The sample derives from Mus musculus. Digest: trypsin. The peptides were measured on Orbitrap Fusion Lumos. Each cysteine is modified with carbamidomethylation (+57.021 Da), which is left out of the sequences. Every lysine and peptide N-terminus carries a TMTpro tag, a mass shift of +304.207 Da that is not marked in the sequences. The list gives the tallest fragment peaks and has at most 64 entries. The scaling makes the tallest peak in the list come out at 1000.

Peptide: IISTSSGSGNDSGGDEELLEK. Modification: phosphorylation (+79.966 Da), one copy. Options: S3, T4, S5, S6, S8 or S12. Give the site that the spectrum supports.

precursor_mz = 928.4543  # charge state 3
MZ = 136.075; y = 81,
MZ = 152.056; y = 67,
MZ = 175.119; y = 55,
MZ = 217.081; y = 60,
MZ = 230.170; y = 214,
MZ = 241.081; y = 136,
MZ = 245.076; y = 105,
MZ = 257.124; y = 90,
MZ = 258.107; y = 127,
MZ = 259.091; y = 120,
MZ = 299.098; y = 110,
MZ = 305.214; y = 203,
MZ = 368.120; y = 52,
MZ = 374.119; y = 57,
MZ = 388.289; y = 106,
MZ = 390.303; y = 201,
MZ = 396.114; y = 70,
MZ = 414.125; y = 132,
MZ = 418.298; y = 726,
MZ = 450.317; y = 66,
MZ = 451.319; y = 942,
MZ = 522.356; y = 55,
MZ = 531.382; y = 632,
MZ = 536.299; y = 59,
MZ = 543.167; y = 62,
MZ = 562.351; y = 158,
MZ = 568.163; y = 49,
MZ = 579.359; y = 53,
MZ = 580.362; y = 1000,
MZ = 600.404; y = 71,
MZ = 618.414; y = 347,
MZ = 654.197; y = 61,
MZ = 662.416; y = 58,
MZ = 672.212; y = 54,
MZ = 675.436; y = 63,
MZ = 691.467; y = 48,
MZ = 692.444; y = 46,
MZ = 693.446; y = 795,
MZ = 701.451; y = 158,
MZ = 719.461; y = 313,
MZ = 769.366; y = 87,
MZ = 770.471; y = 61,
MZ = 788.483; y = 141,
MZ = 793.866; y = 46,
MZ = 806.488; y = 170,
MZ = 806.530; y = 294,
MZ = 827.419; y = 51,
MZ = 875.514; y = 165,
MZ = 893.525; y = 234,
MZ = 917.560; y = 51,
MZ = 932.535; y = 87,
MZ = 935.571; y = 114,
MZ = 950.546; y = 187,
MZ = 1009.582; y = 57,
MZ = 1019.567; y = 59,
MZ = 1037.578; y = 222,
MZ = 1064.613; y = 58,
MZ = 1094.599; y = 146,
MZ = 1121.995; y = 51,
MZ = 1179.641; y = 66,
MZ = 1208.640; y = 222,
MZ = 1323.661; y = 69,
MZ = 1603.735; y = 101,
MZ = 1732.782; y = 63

The peptide is IISTSSGSGNDS(+79.97)GGDEELLEK; the site is S12. Fits S12, not S8: b8 at 1037.578, b9 at 1094.599 and b10 at 1208.640. Ion evidence (b6 at 893.525, b8 at 1037.578 and b10 at 1208.640) fits S12, not S6. What is seen for b6 at 893.525, b8 at 1037.578 and b10 at 1208.640 fits S12 and does not fit S5.

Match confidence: high
Peak labels: 217.081 = int DE-CO, 241.081 = int EE-H2O, 245.076 = int DE, 259.091 = int EE, 305.214 = intact tag, 374.119 = int DEE, 390.303 = a1, 418.298 = b1, 451.319 = y1, 531.382 = b2, 562.351 = y2-H2O, 580.362 = y2, 600.404 = b3-H2O, 618.414 = b3, 675.436 = y3-H2O, 691.467 = a4, 693.446 = y3, 701.451 = b4-H2O, 719.461 = b4, 788.483 = b5-H2O, 806.488 = b5, 806.530 = y4, 875.514 = b6-H2O, 893.525 = b6, 917.560 = y5-H2O, 932.535 = b7-H2O, 935.571 = y5, 950.546 = b7, 1009.582 = a8, 1019.567 = b8-H2O, 1037.578 = b8, 1064.613 = y6, 1094.599 = b9, 1179.641 = y7, 1208.640 = b10, 1323.661 = b11